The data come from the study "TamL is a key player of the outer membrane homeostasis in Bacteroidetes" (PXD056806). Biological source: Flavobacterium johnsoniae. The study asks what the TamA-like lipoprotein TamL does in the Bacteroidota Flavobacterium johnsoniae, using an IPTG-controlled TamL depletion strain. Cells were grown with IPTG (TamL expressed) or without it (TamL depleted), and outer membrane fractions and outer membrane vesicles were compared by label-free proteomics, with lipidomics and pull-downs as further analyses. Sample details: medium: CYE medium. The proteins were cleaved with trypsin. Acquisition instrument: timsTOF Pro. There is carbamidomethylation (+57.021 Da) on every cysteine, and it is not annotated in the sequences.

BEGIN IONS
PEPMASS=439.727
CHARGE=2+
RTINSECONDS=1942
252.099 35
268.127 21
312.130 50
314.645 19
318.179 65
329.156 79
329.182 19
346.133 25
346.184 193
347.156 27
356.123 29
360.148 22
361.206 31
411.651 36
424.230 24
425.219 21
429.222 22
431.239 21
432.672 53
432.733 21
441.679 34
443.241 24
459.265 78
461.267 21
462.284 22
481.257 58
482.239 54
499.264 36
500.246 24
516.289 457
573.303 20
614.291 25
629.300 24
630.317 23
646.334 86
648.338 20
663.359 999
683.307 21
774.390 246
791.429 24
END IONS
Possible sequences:
* SQFGLNGR (prob. 99%)
Modifications: none
Intensity explained: 71%
Order taken from the database: N6-R8
Annotated peaks: 663.359 = y6, 516.289 = y5, 774.390 = y7-NH3, 346.184 = y3, 646.334 = y6-NH3, 329.156 = y3-NH3, 459.265 = y4, 499.264 = y5-NH3, 629.300 = b6-H2O, 791.429 = y7